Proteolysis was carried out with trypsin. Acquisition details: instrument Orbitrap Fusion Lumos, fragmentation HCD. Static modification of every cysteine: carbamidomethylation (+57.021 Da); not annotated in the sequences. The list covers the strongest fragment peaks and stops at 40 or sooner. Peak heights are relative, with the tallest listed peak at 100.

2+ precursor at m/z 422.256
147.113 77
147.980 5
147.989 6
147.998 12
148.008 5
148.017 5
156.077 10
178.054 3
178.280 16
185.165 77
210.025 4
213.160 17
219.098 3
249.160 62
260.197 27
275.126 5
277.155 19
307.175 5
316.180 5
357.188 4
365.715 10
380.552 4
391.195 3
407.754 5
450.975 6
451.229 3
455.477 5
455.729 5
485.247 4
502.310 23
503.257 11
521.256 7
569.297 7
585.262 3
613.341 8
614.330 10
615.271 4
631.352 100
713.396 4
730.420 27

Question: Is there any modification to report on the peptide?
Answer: Negative.

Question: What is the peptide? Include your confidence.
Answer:
1) LVEARQK - 85%
2) another sequence or form - 15%

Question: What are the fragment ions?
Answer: [(147.113, "y1"), (502.310, "y4"), (631.352, "y5"), (316.180, "y5++"), (730.420, "y6"), (365.715, "y6++"), (213.160, "b2"), (613.341, "y5-H2O"), (614.330, "y5-NH3"), (307.175, "y5-H2O++"), (713.396, "y6-NH3"), (185.165, "a2"), (357.188, "EAR internal"), (485.247, "EARQ internal")]

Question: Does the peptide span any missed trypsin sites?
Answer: Yes, 1; the enzyme did not cut after R5.

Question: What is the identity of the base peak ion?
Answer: Peak at m/z 631.352, assigned y5: the last 5 residues (EARQK), charge 1+.